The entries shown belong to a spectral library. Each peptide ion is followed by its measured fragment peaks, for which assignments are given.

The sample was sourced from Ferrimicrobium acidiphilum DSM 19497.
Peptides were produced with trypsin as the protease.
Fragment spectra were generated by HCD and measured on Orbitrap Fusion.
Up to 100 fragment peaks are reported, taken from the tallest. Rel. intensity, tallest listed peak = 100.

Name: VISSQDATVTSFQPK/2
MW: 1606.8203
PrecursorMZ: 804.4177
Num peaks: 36
184.400 11
185.165 74 a(2)
186.088 19
200.140 35
213.160 39 b(2)
244.167 40 y(2)
246.126 29
263.110 15
274.120 24
297.325 13
300.196 16 b(3)
356.218 36
372.225 15 y(3)
446.428 16
494.265 16
601.332 99
606.330 22 y(5)
655.340 39
707.374 64 y(6)
723.408 24
794.432 21
806.445 43 y(7)
874.447 70
907.494 53 y(8)
978.538 48 y(9)
1093.552 80 y(10)
1097.616 21
1212.584 21
1221.619 21 y(11)
1222.619 26 y(11) isotope
1308.640 22 y(12)
1309.656 94
1395.682 97 y(13)
1396.671 100
1536.790 47
1537.800 53
Reliability: very high, 99%

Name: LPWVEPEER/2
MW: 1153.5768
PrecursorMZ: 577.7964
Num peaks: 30
116.100 6
128.017 6
129.066 6
136.059 6
155.080 8
172.819 7
173.407 19
175.119 8 y(1)
181.636 7
193.727 7
208.108 7
211.144 8 b(2)
212.207 8
256.144 9 internal PW-28
283.355 9
284.140 13 internal PW
299.308 9
304.162 10 y(2)
383.203 12
397.223 12 b(3)
521.256 100 y(8)^2
529.266 14
530.259 28 y(4)
568.260 9
659.300 21 y(5)
732.426 9
758.373 44 y(6)
887.481 17
944.453 53 y(7)
1041.524 9
Reliability: very high, 99%

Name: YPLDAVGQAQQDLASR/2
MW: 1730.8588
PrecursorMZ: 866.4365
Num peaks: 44
146.818 2
173.381 3
175.119 2 y(1)
223.045 2
233.128 6 a(2)
235.888 2
261.123 12 b(2)
262.153 3 y(2)
286.137 3
300.156 2 internal LDA
326.171 13 internal PLD
333.188 4 y(3)
374.206 3 b(3)
397.209 13 internal PLDA
397.860 2
446.273 10 y(4)
468.282 3
489.235 13 b(4)
496.278 9 internal PLDAV
532.278 7 a(5)
560.272 10 b(5)
561.292 5 y(5)
631.346 11 a(6)
659.343 12 b(6)
689.361 7 y(6)
776.393 3 y(15)-17^2
784.906 15 y(15)^2
817.420 12 y(7)
844.418 4 b(8)
857.427 4 p-18^2
857.929 12 p-17^2
888.456 24 y(8)
993.466 2
999.486 3 y(9)-17
1016.510 12 y(9)
1026.529 2
1056.506 6 y(10)-17
1073.535 100 y(10)
1172.603 37 y(11)
1243.639 23 y(12)
1286.605 4 b(12)
1358.666 31 y(13)
1471.751 22 y(14)
1568.802 2 y(15)
Reliability: very high, 99%